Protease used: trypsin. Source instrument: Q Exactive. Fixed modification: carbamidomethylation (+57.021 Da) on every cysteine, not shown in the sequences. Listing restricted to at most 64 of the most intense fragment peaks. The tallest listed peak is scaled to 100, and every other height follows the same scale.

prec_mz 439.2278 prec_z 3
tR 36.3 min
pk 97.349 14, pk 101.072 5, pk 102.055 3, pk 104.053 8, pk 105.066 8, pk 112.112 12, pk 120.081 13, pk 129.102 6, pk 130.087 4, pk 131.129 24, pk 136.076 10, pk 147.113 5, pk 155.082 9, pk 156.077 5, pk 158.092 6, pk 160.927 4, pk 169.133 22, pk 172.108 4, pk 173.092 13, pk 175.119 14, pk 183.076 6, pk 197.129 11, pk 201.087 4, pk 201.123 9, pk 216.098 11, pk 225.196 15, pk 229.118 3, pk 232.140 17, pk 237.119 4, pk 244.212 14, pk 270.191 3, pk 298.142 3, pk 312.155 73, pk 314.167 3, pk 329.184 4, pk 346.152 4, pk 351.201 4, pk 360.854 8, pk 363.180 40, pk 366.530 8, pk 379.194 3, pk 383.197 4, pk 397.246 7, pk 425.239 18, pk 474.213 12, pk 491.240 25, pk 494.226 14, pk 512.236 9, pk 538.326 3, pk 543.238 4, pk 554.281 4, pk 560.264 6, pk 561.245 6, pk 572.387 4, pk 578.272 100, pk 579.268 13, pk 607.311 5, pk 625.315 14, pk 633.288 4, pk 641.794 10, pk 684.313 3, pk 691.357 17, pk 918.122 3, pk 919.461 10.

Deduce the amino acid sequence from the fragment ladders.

The 3+ precursor ion, m/z 439.2278, has neutral mass 1314.662 Da.

From a start of water plus a proton (19.018), the y ions read from the C-terminal end:
y1 175.119: +156.101 = R
y2 232.140: +57.021 = G
y3 363.180: +131.040 = M
y4 491.240: +128.060 = Q
y5 578.272: +87.032 = S
y6 691.357: +113.085 = L/I
y8 919.461: +228.104 = a gap that may be D + L/I, or E + V, or M + P, or N + N (this step gives no order)
MH+ exceeds the last y ion by 396.21, corresponding to residues not identified by this step

b series, reading in from the N-terminus, initial value a proton (1.007):
b2 201.087: +200.080 = a gap that may be A + E (this step gives no order)
b3 298.142: +97.055 = P
b5 512.236: +214.094 = a gap that may be D + V (this step gives no order)
b6 625.315: +113.079 = L/I

b 298.142 plus y 919.461 differs from the neutral mass plus two protons by 99.07 = V
b 512.236 plus y 919.461 differs from the neutral mass plus two protons by 115.02 = D

Sequence with mass gaps: <gap 200.080>PVDLLSQMGR. Read L as L or I.

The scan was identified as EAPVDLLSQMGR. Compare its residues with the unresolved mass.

EA weighs 200.080, for the gap of 200.080.
Total: 1314.660 Da calculated, 1314.662 Da from the precursor.

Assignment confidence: very high
Matched peaks:
101.072	imm Q
102.055	a_1
104.053	imm M
158.092	y_1-NH3
169.133	internal PV-CO
173.092	a_2
175.119	y_1
183.076	b_2-H2O
197.129	internal PV
201.087	b_2
201.123	internal LS
216.098	internal SQ
229.118	internal DL
232.140	y_2
298.142	b_3
312.155	internal PVD
329.184	internal LSQ
346.152	y_3-NH3
363.180	y_3
379.194	b_4-H2O
425.239	internal PVDL
474.213	y_4-NH3
491.240	y_4
494.226	b_5-H2O
512.236	b_5
538.326	internal PVDLL
560.264	y_5-H2O
561.245	y_5-NH3
578.272	y_5
607.311	b_6-H2O
625.315	b_6
691.357	y_6
919.461	y_8